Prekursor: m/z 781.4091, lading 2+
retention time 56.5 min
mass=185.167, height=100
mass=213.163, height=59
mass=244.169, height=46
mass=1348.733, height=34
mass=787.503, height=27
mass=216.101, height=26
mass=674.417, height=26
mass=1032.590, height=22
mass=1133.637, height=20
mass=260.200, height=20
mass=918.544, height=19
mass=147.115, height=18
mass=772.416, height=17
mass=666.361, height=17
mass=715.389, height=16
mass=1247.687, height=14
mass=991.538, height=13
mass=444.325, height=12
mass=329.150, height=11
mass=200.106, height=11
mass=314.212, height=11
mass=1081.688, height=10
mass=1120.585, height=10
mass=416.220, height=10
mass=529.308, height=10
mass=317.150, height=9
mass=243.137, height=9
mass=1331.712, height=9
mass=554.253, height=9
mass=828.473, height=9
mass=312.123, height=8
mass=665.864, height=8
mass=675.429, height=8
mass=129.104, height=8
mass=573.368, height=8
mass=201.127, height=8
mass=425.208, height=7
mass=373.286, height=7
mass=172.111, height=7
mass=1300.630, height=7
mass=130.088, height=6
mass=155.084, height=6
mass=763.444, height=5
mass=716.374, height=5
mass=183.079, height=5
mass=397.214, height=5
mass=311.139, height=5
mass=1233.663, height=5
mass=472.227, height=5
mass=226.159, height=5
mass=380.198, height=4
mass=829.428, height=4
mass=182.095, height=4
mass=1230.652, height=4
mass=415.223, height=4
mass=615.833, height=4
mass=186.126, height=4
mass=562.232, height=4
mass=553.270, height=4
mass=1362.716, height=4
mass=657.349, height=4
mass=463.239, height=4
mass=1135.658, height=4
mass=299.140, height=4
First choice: QAELEYIWIGDPK
Confidence: 0.99
Runners-up: n/a
Elemental formula: C73H108N16O22
Explained intensity: 31%
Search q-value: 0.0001
Measured neutral mass: 1560.804 Da
Residues whose order the peaks leave open: Q1-A2, G10-D11
Fragment annotation: 147.115 y1, 244.169 y2, 416.220 y4, 529.308 y5, 715.389 y6, 828.473 y7, 991.538 y8, 1120.585 y9, 1233.663 y10, 1362.716 y11, 200.106 b2, 329.150 b3, 129.104 y1-H2O, 130.088 y1-NH3, 226.159 y2-H2O, 182.095 b2-H2O, 183.079 b2-NH3, 311.139 b3-H2O, 312.123 b3-NH3, 425.208 b4-NH3, 553.270 b5-H2O, 554.253 b5-NH3, 829.428 b7-H2O, 1300.630 b11-H2O, 172.111 a2, 463.239 internal YIW, 472.227 internal WIGD

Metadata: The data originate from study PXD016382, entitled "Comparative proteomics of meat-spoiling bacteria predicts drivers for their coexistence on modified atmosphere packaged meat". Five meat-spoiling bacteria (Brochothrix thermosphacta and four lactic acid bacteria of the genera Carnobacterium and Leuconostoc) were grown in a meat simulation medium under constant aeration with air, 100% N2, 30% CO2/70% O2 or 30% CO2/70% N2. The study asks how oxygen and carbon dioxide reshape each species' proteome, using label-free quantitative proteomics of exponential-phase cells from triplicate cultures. Experimental condition: material: bacterial cells; medium: meat simulation medium; time: exponential growth phase. enzyme=trypsin. The peptide ions were fragmented by HCD; the mass spectrometer was Q Exactive HF-X.